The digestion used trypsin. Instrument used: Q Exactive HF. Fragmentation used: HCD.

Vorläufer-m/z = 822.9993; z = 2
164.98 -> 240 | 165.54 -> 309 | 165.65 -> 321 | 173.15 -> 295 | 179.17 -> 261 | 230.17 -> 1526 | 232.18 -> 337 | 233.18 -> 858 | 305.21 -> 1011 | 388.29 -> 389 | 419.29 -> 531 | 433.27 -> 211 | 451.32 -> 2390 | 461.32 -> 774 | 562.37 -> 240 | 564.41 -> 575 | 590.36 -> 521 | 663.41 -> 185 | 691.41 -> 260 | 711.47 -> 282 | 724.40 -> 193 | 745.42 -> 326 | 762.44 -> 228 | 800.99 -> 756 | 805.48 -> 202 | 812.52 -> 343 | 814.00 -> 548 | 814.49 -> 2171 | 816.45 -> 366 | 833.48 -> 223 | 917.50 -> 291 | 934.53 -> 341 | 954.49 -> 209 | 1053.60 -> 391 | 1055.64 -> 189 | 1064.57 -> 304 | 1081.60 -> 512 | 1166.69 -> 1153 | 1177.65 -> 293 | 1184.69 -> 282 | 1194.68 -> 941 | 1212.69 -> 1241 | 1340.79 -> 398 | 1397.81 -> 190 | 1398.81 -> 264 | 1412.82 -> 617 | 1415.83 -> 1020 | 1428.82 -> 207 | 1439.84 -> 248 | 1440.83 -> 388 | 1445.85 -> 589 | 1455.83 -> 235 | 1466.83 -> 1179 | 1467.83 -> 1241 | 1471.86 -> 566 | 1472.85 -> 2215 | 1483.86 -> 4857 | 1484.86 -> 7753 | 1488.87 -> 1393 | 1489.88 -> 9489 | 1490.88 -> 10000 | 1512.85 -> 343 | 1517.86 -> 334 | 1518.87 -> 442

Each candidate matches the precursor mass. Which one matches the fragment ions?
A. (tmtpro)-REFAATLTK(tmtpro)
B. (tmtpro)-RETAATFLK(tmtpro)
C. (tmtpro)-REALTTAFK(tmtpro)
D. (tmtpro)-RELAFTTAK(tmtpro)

B

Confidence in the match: high, 99%
Peak identities:
y1: 451.32
y2: 564.41
y3: 711.47
y4: 812.52
y7: 1055.64
y8: 1184.69
b1: 461.32
b2: 590.36
b3: 691.41
b4: 762.44
b5: 833.48
b6: 934.53
b7: 1081.60
b8: 1194.68
y5-H2O 2+: 433.27
y8-H2O: 1166.69
b4-NH3: 745.42
b5-NH3: 816.45
b6-NH3: 917.50
b7-NH3: 1064.57
b8-NH3: 1177.65
a2: 562.37
a3: 663.41
a5: 805.48
a7: 1053.60
prec-H2O 2+: 814.00
prec-NH3 2+: 814.49
tag ion: 305.21